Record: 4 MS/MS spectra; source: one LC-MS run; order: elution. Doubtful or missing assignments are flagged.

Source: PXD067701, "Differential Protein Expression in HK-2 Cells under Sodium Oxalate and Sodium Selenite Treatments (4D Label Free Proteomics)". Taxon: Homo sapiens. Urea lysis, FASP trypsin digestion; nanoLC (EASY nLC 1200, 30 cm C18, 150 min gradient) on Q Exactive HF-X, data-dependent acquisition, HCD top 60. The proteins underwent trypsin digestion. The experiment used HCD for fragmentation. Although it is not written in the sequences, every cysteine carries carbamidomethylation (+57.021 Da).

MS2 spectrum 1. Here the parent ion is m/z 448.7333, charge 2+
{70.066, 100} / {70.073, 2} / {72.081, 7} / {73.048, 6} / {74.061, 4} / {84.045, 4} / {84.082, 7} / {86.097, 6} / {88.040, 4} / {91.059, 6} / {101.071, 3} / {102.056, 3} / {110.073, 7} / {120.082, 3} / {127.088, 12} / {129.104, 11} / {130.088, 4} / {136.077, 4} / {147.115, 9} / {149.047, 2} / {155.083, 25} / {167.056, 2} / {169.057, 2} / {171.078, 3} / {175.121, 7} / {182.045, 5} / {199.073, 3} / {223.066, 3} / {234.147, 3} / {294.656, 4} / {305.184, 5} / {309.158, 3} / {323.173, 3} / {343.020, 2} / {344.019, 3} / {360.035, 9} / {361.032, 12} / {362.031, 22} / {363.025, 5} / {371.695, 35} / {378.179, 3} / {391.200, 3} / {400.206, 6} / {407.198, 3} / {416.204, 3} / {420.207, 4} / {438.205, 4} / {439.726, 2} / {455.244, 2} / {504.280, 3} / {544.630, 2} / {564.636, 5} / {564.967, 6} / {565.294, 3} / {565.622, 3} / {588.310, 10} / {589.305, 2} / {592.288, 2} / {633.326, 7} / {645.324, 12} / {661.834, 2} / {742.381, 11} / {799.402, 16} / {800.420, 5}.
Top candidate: PGPGPADASK (99%)
Peak labels:
{70.066, 100} "imm. P" / {70.073, 2} "unknown" / {72.081, 7} "unknown" / {73.048, 6} "unknown" / {74.061, 4} "unknown" / {84.045, 4} "unknown" / {84.082, 7} "imm. K-NH3" / {86.097, 6} "unknown" / {88.040, 4} "imm. D" / {91.059, 6} "unknown" / {101.071, 3} "unknown" / {102.056, 3} "unknown" / {110.073, 7} "unknown" / {120.082, 3} "unknown" / {127.088, 12} "a2" / {129.104, 11} "y1-H2O" / {130.088, 4} "y1-NH3" / {136.077, 4} "unknown" / {147.115, 9} "y1" / {149.047, 2} "unknown" / {155.083, 25} "b2" / {167.056, 2} "unknown" / {169.057, 2} "unknown" / {171.078, 3} "unknown" / {175.121, 7} "unknown" / {182.045, 5} "unknown" / {199.073, 3} "unknown" / {223.066, 3} "unknown" / {234.147, 3} "y2" / {294.656, 4} "y6 2+" / {305.184, 5} "y3" / {309.158, 3} "b4" / {323.173, 3} "internal-PGPA" / {343.020, 2} "unknown" / {344.019, 3} "unknown" / {360.035, 9} "unknown" / {361.032, 12} "unknown" / {362.031, 22} "unknown" / {363.025, 5} "unknown" / {371.695, 35} "y8 2+" / {378.179, 3} "unknown" / {391.200, 3} "y9-H2O 2+" / {400.206, 6} "y9 2+" / {407.198, 3} "unknown" / {416.204, 3} "unknown" / {420.207, 4} "unknown" / {438.205, 4} "internal-PGPAD" / {439.726, 2} "precursor-H2O 2+" / {455.244, 2} "unknown" / {504.280, 3} "unknown" / {544.630, 2} "unknown" / {564.636, 5} "unknown" / {564.967, 6} "unknown" / {565.294, 3} "unknown" / {565.622, 3} "unknown" / {588.310, 10} "y6" / {589.305, 2} "unknown" / {592.288, 2} "unknown" / {633.326, 7} "unknown" / {645.324, 12} "y7" / {661.834, 2} "unknown" / {742.381, 11} "y8" / {799.402, 16} "y9" / {800.420, 5} "unknown".

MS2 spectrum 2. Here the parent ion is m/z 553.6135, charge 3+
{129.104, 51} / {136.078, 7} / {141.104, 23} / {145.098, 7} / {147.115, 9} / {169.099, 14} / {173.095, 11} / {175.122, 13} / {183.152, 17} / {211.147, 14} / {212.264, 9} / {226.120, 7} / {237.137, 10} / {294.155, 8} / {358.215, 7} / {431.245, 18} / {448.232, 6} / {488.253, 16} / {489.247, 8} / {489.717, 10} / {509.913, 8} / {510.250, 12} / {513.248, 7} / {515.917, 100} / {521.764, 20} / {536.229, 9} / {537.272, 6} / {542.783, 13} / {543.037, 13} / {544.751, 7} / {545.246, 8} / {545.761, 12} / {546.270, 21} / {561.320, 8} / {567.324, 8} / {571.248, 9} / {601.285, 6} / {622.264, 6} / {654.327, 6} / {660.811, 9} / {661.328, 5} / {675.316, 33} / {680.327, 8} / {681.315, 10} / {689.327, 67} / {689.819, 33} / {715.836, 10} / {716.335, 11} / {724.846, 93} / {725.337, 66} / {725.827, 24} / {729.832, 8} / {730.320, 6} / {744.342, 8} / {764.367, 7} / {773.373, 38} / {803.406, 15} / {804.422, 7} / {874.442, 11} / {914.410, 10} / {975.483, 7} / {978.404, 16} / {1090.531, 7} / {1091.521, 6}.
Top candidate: LPAGTEDTAKEDAANR (99%)
Peak labels:
{129.104, 51} "unknown" / {136.078, 7} "unknown" / {141.104, 23} "unknown" / {145.098, 7} "unknown" / {147.115, 9} "unknown" / {169.099, 14} "unknown" / {173.095, 11} "unknown" / {175.122, 13} "y1" / {183.152, 17} "a2" / {211.147, 14} "b2" / {212.264, 9} "unknown" / {226.120, 7} "internal-PAG" / {237.137, 10} "unknown" / {294.155, 8} "unknown" / {358.215, 7} "unknown" / {431.245, 18} "y4" / {448.232, 6} "unknown" / {488.253, 16} "y9 2+" / {489.247, 8} "unknown" / {489.717, 10} "unknown" / {509.913, 8} "unknown" / {510.250, 12} "unknown" / {513.248, 7} "unknown" / {515.917, 100} "y15 3+" / {521.764, 20} "unknown" / {536.229, 9} "unknown" / {537.272, 6} "unknown" / {542.783, 13} "unknown" / {543.037, 13} "unknown" / {544.751, 7} "unknown" / {545.246, 8} "unknown" / {545.761, 12} "y10 2+" / {546.270, 21} "y5" / {561.320, 8} "unknown" / {567.324, 8} "unknown" / {571.248, 9} "unknown" / {601.285, 6} "y11-H2O 2+" / {622.264, 6} "unknown" / {654.327, 6} "unknown" / {660.811, 9} "y12 2+" / {661.328, 5} "unknown" / {675.316, 33} "y6" / {680.327, 8} "y13-H2O 2+" / {681.315, 10} "unknown" / {689.327, 67} "y13 2+" / {689.819, 33} "unknown" / {715.836, 10} "y14-H2O 2+" / {716.335, 11} "y14-NH3 2+" / {724.846, 93} "y14 2+" / {725.337, 66} "unknown" / {725.827, 24} "unknown" / {729.832, 8} "unknown" / {730.320, 6} "unknown" / {744.342, 8} "unknown" / {764.367, 7} "y15-H2O 2+" / {773.373, 38} "y15 2+" / {803.406, 15} "y7" / {804.422, 7} "unknown" / {874.442, 11} "y8" / {914.410, 10} "unknown" / {975.483, 7} "y9" / {978.404, 16} "unknown" / {1090.531, 7} "y10" / {1091.521, 6} "unknown".

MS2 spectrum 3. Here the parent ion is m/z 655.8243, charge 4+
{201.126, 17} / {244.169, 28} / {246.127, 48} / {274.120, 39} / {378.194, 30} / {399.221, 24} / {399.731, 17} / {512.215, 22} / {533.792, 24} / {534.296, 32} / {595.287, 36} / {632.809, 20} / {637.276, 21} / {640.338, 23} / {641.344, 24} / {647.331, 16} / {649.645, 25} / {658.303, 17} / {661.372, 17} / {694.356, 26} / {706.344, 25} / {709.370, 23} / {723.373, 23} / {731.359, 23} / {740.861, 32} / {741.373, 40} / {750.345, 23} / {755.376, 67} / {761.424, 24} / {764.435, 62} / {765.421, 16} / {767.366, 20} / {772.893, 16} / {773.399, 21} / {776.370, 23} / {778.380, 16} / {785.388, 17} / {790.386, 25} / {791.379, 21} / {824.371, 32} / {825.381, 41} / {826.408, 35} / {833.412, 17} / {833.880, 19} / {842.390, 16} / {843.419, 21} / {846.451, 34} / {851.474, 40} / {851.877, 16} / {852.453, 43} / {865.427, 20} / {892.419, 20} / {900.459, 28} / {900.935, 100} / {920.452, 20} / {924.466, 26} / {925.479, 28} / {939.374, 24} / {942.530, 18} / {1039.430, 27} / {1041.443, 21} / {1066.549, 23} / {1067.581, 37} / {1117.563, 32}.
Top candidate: FNGGGHIN[Ammonia-loss]HSIFWTNLSPNGGGEPK (15%); or FN[Ammonia-loss]GGGHINHSIFWTNLSPNGGGEPK (15%)
The peaks do not settle the modification site.
Peak labels (top candidate):
{201.126, 17} "unknown" / {244.169, 28} "y2" / {246.127, 48} "unknown" / {274.120, 39} "unknown" / {378.194, 30} "y8 2+" / {399.221, 24} "unknown" / {399.731, 17} "unknown" / {512.215, 22} "unknown" / {533.792, 24} "unknown" / {534.296, 32} "unknown" / {595.287, 36} "unknown" / {632.809, 20} "b12 2+" / {637.276, 21} "unknown" / {640.338, 23} "unknown" / {641.344, 24} "unknown" / {647.331, 16} "unknown" / {649.645, 25} "unknown" / {658.303, 17} "y7" / {661.372, 17} "unknown" / {694.356, 26} "unknown" / {706.344, 25} "unknown" / {709.370, 23} "unknown" / {723.373, 23} "unknown" / {731.359, 23} "unknown" / {740.861, 32} "unknown" / {741.373, 40} "unknown" / {750.345, 23} "unknown" / {755.376, 67} "y8" / {761.424, 24} "unknown" / {764.435, 62} "unknown" / {765.421, 16} "unknown" / {767.366, 20} "b14-H2O 2+" / {772.893, 16} "unknown" / {773.399, 21} "unknown" / {776.370, 23} "b14 2+" / {778.380, 16} "unknown" / {785.388, 17} "unknown" / {790.386, 25} "unknown" / {791.379, 21} "unknown" / {824.371, 32} "b15-H2O 2+" / {825.381, 41} "b24 3+" / {826.408, 35} "unknown" / {833.412, 17} "unknown" / {833.880, 19} "unknown" / {842.390, 16} "y9" / {843.419, 21} "y16-H2O 2+" / {846.451, 34} "unknown" / {851.474, 40} "unknown" / {851.877, 16} "unknown" / {852.453, 43} "unknown" / {865.427, 20} "unknown" / {892.419, 20} "unknown" / {900.459, 28} "unknown" / {900.935, 100} "unknown" / {920.452, 20} "unknown" / {924.466, 26} "unknown" / {925.479, 28} "unknown" / {939.374, 24} "unknown" / {942.530, 18} "unknown" / {1039.430, 27} "unknown" / {1041.443, 21} "unknown" / {1066.549, 23} "unknown" / {1067.581, 37} "unknown" / {1117.563, 32} "unknown".

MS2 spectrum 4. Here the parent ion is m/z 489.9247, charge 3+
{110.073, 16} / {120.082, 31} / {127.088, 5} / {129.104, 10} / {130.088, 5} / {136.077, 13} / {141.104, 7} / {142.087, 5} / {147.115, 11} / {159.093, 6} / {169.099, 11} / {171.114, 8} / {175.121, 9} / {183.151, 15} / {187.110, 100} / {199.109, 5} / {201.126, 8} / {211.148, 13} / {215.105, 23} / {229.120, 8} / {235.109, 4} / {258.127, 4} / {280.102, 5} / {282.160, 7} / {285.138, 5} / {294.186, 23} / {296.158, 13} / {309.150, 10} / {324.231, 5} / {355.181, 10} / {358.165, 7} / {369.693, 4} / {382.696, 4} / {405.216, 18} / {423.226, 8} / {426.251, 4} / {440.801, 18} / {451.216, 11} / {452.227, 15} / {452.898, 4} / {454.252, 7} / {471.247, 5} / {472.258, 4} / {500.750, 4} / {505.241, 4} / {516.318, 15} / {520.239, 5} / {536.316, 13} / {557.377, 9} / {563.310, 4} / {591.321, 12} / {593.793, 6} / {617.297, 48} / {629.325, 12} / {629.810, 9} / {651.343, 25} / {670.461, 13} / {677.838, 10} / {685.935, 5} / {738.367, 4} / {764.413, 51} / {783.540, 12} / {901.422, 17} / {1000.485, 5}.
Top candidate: LPAWVHFPDTER (99%)
Peak labels:
{110.073, 16} "imm. H" / {120.082, 31} "imm. F" / {127.088, 5} "unknown" / {129.104, 10} "unknown" / {130.088, 5} "unknown" / {136.077, 13} "unknown" / {141.104, 7} "unknown" / {142.087, 5} "unknown" / {147.115, 11} "unknown" / {159.093, 6} "imm. W" / {169.099, 11} "unknown" / {171.114, 8} "unknown" / {175.121, 9} "y1" / {183.151, 15} "a2" / {187.110, 100} "unknown" / {199.109, 5} "unknown" / {201.126, 8} "unknown" / {211.148, 13} "b2" / {215.105, 23} "unknown" / {229.120, 8} "unknown" / {235.109, 4} "unknown" / {258.127, 4} "unknown" / {280.102, 5} "unknown" / {282.160, 7} "unknown" / {285.138, 5} "unknown" / {294.186, 23} "unknown" / {296.158, 13} "unknown" / {309.150, 10} "y5 2+" / {324.231, 5} "unknown" / {355.181, 10} "internal-PAW" / {358.165, 7} "unknown" / {369.693, 4} "unknown" / {382.696, 4} "unknown" / {405.216, 18} "y3" / {423.226, 8} "unknown" / {426.251, 4} "unknown" / {440.801, 18} "unknown" / {451.216, 11} "y7 2+" / {452.227, 15} "y11 3+" / {452.898, 4} "unknown" / {454.252, 7} "internal-PAWV" / {471.247, 5} "unknown" / {472.258, 4} "unknown" / {500.750, 4} "y8 2+" / {505.241, 4} "unknown" / {516.318, 15} "unknown" / {520.239, 5} "y4" / {536.316, 13} "unknown" / {557.377, 9} "unknown" / {563.310, 4} "unknown" / {591.321, 12} "unknown" / {593.793, 6} "y9 2+" / {617.297, 48} "y5" / {629.325, 12} "unknown" / {629.810, 9} "unknown" / {651.343, 25} "unknown" / {670.461, 13} "unknown" / {677.838, 10} "y11 2+" / {685.935, 5} "unknown" / {738.367, 4} "unknown" / {764.413, 51} "unknown" / {783.540, 12} "unknown" / {901.422, 17} "y7" / {1000.485, 5} "y8".